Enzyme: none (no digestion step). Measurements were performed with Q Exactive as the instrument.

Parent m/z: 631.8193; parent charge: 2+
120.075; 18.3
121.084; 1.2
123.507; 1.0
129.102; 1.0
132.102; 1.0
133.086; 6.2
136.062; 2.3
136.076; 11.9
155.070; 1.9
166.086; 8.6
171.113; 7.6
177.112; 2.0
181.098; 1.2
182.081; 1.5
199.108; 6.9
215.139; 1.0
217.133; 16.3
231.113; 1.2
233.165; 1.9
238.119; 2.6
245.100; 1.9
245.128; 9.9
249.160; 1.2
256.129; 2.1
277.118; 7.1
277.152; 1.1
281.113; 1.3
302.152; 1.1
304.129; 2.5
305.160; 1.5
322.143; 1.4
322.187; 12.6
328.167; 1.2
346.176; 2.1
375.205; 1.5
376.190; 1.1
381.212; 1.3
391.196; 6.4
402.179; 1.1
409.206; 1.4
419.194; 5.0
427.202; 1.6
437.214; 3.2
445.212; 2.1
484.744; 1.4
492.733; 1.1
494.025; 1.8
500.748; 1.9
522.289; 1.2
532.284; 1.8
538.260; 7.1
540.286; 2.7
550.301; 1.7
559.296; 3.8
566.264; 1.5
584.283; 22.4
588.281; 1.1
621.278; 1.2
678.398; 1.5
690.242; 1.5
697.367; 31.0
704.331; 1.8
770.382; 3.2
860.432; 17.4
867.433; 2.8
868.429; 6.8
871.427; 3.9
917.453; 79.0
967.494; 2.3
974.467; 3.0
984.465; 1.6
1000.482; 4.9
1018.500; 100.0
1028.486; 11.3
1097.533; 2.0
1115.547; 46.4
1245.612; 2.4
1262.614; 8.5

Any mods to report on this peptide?
No modification to report.

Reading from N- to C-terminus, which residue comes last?
F, phenylalanine.

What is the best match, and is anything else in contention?
FPTGYIFDRF
Reliability: 99%

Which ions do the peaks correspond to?
imm Y at 136.08; y1 at 166.09; PT-CO internal at 171.11; PT-H2O internal at 181.10; PT internal at 199.11; a2 at 217.13; PTG-H2O internal at 238.12; b2 at 245.13; PTG internal at 256.13; y2-NH3 at 305.16; y2 at 322.19; b3-H2O at 328.17; b3 at 346.18; IFD internal at 376.19; PTGY internal at 419.19; y3 at 437.21; y8-H2O²⁺ at 500.75; IFDR internal at 532.28; b5 at 566.26; y4 at 584.28; y5 at 697.37; y6 at 860.43; y7 at 917.45; y8-H2O at 1000.48; y8 at 1018.50; b9 at 1097.53; y9 at 1115.55; parent at 1262.61

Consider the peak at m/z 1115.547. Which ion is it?
m/z 1115.547 is assigned as y9, that is, the last 9 residues (PTGYIFDRF), charge 1+.

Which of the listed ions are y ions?
y1, y2, y3, y4, y5, y6, y7, y8 and y9.

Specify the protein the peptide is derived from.
Equilibrative nucleobase transporter 1 (SLC43A3, Q8NBI5), residues 86 to 95.

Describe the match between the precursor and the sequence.
The calculated m/z comes out at 631.8139, for an error of +8.6 ppm.